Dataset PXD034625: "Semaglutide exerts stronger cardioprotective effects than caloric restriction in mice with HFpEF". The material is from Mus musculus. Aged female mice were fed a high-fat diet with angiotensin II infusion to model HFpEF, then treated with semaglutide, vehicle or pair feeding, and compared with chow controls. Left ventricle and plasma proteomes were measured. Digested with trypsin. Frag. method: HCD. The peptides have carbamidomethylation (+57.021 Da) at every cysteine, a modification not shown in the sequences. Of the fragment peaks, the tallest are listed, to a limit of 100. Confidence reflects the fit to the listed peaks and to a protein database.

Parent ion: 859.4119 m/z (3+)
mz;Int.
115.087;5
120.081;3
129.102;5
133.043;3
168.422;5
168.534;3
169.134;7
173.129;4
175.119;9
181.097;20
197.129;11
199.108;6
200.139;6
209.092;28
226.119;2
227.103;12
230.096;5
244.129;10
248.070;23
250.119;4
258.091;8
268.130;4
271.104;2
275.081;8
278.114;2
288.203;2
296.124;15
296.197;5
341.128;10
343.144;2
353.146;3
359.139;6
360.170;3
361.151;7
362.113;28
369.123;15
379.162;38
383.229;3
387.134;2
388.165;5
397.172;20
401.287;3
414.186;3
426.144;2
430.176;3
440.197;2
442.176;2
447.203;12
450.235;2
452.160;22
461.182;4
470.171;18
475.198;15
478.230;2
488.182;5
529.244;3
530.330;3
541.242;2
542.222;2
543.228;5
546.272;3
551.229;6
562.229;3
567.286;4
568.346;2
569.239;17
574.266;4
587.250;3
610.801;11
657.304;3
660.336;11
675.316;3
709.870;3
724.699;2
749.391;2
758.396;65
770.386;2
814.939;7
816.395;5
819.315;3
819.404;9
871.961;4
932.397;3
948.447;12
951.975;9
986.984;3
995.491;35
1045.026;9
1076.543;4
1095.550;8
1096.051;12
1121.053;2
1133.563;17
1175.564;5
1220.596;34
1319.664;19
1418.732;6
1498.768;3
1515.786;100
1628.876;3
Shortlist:
* (+27.99)-TPCTVSCNIPVVSGKECEEIIR - 0.80
* T(+27.99)PCTVSCNIPVVSGKECEEIIR - 0.10
Source protein: Fibrinogen beta chain (Fgb, Q8K0E8); Position in protein: 215-236; Measured neutral mass: 2575.214 Da
Fragment annotation, assuming the first:
* 133.043 = imm C(cam)
* 169.134 = internal PV-CO
* 175.119 = y1
* 197.129 = internal PV
* 199.108 = a2
* 209.092 = b2-H2O
* 226.119 = internal VSG-H2O
* 227.103 = b2
* 230.096 = internal PC-CO
* 244.129 = internal VSG
* 248.070 = internal SC
* 258.091 = internal PC
* 275.081 = internal CN
* 288.203 = y2
* 296.197 = internal PVV
* 359.139 = a3
* 362.113 = internal SCN
* 369.123 = b3-H2O
* 383.229 = internal PVVS
* 387.134 = b3
* 388.165 = internal CNI
* 401.287 = y3
* 461.182 = internal VSCN
* 470.171 = b4-H2O
* 475.198 = internal SCNI
* 488.182 = b4
* 530.330 = y4
* 567.286 = y9(2+)
* 568.346 = internal PVVSGK
* 569.239 = b5-H2O
* 587.250 = b5
* 610.801 = y10(2+)
* 660.336 = y11(2+)
* 709.870 = y12(2+)
* 749.391 = y13-H2O(2+)
* 758.396 = y13(2+)
* 814.939 = y14(2+)
* 816.395 = y21(3+)
* 819.404 = y6
* 871.961 = y15(2+)
* 948.447 = y7
* 951.975 = y16(2+)
* 986.984 = y17-NH3(2+)
* 995.491 = y17(2+)
* 1045.026 = y18(2+)
* 1076.543 = y8
* 1095.550 = y19(2+)
* 1096.051 = y19(2+) iso1
* 1133.563 = y9
* 1175.564 = y20(2+)
* 1220.596 = y10
* 1319.664 = y11
* 1418.732 = y12
* 1498.768 = y13-NH3
* 1515.786 = y13
* 1628.876 = y14